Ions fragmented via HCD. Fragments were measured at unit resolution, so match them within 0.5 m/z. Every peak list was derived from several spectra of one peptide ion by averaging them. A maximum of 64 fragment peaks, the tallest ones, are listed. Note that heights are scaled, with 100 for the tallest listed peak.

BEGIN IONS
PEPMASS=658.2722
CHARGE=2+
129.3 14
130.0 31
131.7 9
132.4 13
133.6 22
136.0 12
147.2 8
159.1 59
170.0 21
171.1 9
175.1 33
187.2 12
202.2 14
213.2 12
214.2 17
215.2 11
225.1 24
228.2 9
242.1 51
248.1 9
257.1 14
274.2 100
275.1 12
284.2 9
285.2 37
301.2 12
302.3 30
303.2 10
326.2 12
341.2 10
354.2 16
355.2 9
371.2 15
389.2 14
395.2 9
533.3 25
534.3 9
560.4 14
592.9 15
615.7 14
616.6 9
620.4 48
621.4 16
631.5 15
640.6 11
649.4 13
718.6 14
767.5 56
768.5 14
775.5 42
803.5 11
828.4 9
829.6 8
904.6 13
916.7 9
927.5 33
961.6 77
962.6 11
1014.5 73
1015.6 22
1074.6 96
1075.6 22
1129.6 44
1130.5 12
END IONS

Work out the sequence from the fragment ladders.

Precursor (2+) at m/z 658.2722: neutral mass 1314.530 Da.

y ladder from the C-terminus, baseline water + proton = 19.018:
y1 175.1: +156.1 = R
y(n) 533.3: +358.2 = a stretch of undetermined residues
y(n) 620.4: +87.1 = S
y(n) 767.5: +147.1 = F
y(n) 927.5: +160.0 = a gap, perhaps C + G
y(n) 1014.5: +87.0 = S
y(n) 1129.6: +115.1 = D
From: last y ion; to: whole peptide (MH+); difference: 185.9 = W

So far the sequence reads WDS(160.0 Da)FS(358.2 Da)R, with masses in place of the unread parts.

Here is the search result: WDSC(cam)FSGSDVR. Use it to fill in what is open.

160.0: C(cam), 160.031 by calculation
358.2: GSDV, 358.149 by calculation
The peptide's calculated mass is 1314.530 Da.

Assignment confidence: 99%
Peak assignments: 175.1 is y1+ | 274.2 is a2+ or y2+ | 284.2 is b2-H2O+ | 302.3 is b2+ | 371.2 is b3-H2O+ | 389.2 is b3+ or y3+ | 533.3 is y5+ | 534.3 is y5+ 13C | 620.4 is y6+ | 621.4 is y6+ 13C | 649.4 is prec-H2O++ | 767.5 is y7+ | 768.5 is y7+ 13C | 927.5 is y8+ | 1014.5 is y9+ | 1015.6 is y9+ 13C | 1129.6 is y10+ | 1130.5 is y10+ 13C